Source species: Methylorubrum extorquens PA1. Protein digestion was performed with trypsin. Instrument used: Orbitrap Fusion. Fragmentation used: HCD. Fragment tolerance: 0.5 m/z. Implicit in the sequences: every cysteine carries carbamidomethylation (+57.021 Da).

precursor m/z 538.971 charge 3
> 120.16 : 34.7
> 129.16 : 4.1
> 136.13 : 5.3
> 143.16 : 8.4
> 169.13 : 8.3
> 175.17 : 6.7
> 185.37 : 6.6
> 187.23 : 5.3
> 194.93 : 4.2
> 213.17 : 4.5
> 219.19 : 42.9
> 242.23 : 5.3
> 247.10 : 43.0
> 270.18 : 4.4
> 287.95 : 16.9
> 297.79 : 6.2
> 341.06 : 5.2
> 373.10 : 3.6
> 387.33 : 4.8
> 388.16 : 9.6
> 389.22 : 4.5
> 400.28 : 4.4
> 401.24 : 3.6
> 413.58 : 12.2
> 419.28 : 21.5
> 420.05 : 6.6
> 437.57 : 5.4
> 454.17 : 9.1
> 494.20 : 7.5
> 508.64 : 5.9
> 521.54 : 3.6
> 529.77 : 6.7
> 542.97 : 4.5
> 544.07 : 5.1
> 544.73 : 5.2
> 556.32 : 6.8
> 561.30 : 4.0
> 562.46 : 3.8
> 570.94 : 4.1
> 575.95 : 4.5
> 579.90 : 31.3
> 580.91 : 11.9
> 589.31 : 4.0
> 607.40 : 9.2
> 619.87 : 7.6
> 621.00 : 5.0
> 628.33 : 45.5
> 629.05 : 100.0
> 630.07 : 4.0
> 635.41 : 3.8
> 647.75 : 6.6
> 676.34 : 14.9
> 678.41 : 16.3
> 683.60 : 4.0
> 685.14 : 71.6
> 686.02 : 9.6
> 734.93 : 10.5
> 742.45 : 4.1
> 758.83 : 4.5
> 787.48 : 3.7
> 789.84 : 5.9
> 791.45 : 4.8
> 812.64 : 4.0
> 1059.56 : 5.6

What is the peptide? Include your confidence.
FVLPATALLDADGRR (prob. 99%)

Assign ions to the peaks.
120.16,imm F
175.17,y1
219.19,a2
247.10,b2
287.95,y5 2+
388.16,y3
419.28,y12 3+
556.32,y5-H2O
579.90,y11 2+
628.33,y12 2+
676.34,y13-NH3 2+ or y13-H2O 2+
685.14,y13 2+